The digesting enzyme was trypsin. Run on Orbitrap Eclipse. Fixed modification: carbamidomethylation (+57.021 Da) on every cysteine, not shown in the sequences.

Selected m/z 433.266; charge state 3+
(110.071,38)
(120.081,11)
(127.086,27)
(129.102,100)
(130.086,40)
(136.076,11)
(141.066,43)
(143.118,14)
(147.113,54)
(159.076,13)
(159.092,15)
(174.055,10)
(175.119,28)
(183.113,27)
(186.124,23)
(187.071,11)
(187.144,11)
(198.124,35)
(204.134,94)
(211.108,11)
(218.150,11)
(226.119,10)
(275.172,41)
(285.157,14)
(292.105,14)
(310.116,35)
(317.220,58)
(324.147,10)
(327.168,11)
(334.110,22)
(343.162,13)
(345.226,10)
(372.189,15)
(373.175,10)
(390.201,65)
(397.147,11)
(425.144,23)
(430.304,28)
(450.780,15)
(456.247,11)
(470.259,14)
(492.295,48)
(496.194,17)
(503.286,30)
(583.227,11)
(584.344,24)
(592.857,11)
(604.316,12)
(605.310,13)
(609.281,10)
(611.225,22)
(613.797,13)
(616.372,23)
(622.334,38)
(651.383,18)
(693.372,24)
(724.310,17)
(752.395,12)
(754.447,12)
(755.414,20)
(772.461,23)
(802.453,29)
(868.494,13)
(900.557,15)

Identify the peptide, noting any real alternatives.
1. LNGLKENVIIGK: 99%

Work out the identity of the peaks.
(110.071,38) ?
(120.081,11) ?
(127.086,27) ?
(129.102,100) y1-18
(130.086,40) y1-17
(136.076,11) ?
(141.066,43) ?
(143.118,14) ?
(147.113,54) y1
(159.076,13) ?
(159.092,15) ?
(174.055,10) ?
(175.119,28) ?
(183.113,27) ?
(186.124,23) y2-18
(187.071,11) ?
(187.144,11) ?
(198.124,35) ?
(204.134,94) y2
(211.108,11) b2-17
(218.150,11) ?
(226.119,10) ?
(275.172,41) ?
(285.157,14) b3
(292.105,14) ?
(310.116,35) ?
(317.220,58) y3
(324.147,10) ?
(327.168,11) ?
(334.110,22) ?
(343.162,13) internal ENV
(345.226,10) ?
(372.189,15) internal KEN
(373.175,10) ?
(390.201,65) ?
(397.147,11) ?
(425.144,23) ?
(430.304,28) y4
(450.780,15) y8^2
(456.247,11) internal ENVI
(470.259,14) ?
(492.295,48) ?
(496.194,17) ?
(503.286,30) ?
(583.227,11) ?
(584.344,24) y11-17^2
(592.857,11) y11^2
(604.316,12) ?
(605.310,13) ?
(609.281,10) ?
(611.225,22) ?
(613.797,13) ?
(616.372,23) ?
(622.334,38) ?
(651.383,18) ?
(693.372,24) ?
(724.310,17) ?
(752.395,12) b7-17
(754.447,12) y7-18
(755.414,20) ?
(772.461,23) y7
(802.453,29) ?
(868.494,13) b8
(900.557,15) y8